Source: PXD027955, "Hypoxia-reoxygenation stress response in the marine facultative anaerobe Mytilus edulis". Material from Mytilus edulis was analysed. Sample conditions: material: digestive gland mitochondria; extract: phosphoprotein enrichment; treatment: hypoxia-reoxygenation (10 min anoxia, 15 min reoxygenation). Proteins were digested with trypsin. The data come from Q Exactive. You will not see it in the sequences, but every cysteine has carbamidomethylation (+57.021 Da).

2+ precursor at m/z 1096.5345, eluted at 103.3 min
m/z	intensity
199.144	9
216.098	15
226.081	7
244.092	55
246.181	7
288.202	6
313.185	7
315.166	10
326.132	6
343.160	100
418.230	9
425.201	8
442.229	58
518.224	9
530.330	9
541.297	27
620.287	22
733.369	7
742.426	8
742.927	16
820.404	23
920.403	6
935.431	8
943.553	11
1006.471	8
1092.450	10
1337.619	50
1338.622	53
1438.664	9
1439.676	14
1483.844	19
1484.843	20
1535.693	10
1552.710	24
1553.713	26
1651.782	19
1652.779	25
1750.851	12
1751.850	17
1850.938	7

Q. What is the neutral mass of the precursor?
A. The expression (m/z − 1.00728) × 2 evaluates to 2191.054 Da.

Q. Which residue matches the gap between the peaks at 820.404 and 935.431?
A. A gap of 115.027 fits aspartate (D), residue mass 115.027.

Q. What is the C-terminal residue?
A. Residue: lysine (K).

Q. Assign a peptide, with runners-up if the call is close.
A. NEVVVVNTPSFADSISDGDVK [0.99]

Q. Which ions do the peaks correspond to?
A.
m/z 343.16: b3
m/z 442.23: b4
m/z 244.09: b2
m/z 1338.62: y13 iso1
m/z 1337.62: y13
m/z 541.30: b5
m/z 1553.71: y15 iso1
m/z 1652.78: y16 iso1
m/z 1552.71: y15
m/z 820.40: y8
m/z 620.29: y6
m/z 1651.78: y16
m/z 1751.85: y17 iso1
m/z 216.10: a2
m/z 1439.68: y14 iso1
m/z 1750.85: y17
m/z 1535.69: y15-NH3
m/z 315.17: a3
m/z 418.23: y4
m/z 518.22: int(PSFAD)
m/z 1438.66: y14
m/z 199.14: int(VV)
m/z 425.20: b4-NH3
m/z 935.43: y9
m/z 1006.47: y10
m/z 246.18: y2
m/z 226.08: b2-H2O
m/z 313.19: int(VVN)
m/z 733.37: y7
m/z 326.13: b3-NH3